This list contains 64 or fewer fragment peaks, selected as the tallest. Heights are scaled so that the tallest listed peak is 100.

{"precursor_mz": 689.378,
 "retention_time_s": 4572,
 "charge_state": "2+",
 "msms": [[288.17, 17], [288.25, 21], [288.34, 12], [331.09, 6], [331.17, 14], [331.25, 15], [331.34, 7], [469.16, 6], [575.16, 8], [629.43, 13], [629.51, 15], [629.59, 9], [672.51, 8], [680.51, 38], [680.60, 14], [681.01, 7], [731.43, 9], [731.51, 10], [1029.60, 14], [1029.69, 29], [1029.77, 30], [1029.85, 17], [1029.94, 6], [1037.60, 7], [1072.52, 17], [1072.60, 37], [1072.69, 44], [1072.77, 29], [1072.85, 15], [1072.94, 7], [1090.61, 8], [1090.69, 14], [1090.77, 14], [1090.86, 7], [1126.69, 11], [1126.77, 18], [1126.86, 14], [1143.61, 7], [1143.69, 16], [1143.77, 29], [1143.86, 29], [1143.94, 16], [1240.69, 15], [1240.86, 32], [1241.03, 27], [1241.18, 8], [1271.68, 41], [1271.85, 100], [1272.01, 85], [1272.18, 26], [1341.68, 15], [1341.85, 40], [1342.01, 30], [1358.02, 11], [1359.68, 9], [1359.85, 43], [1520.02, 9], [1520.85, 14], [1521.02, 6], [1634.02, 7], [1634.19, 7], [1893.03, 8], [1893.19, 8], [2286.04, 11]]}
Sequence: HPNATIDLIDLR [high, 90%]
Theoretical neutral mass: 1376.7412 Da; Bond coverage: 5 of 11; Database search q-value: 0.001; Protein match: Pyruvate dehydrogenase E1 component subunit beta (pdhB, A0AAE2EIP0); Protein positions: 228-239; Observed mass: 1376.741 Da; Cleavage: one end was not made by the enzyme; Order taken from the database: A4-D7, L8-D10, L11-R12
Peak annotations:
288.25	y(2)
331.25	b(3)-H2O
629.51	y(5)
680.51	p-H2O 2+
731.51	b(7)-H2O
1029.77	y(9)
1072.69	b(10)-H2O
1090.69	b(10)
1126.77	y(10)-NH3
1143.77	y(10)
1240.86	y(11)

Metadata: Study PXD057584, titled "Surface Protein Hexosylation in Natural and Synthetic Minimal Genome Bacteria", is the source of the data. The study's record names Mycoplasmoides genitalium G37 and Mycoplasma mycoides subsp. capri str. GM12. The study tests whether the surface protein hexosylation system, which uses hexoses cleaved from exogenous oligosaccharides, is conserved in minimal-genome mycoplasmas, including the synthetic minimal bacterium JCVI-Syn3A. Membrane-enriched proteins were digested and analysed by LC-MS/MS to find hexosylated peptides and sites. Stationary-phase cells grown in SP4 with maltose, PBS-washed, osmotically lysed, membranes pelleted at 36,000 x g; Rapigest, reduction/alkylation, trypsin/Lys-C digest, C18 cleanup; nanoLC C18 on Orbitrap Velos Pro, top-18 CID DDA. Experimental condition: strain: JCVI-Syn3A; material: membrane-enriched cell fraction; genotype: synthetic minimal genome; medium: SP4 medium with 3 mg/mL maltose; time: stationary phase; extract: trypsin/Lys-C digest, C18 cleanup. Enzyme used for proteolysis: trypsin. Measured on LTQ Orbitrap Velos Pro. MS2 resolution: low (0.5 m/z tolerance).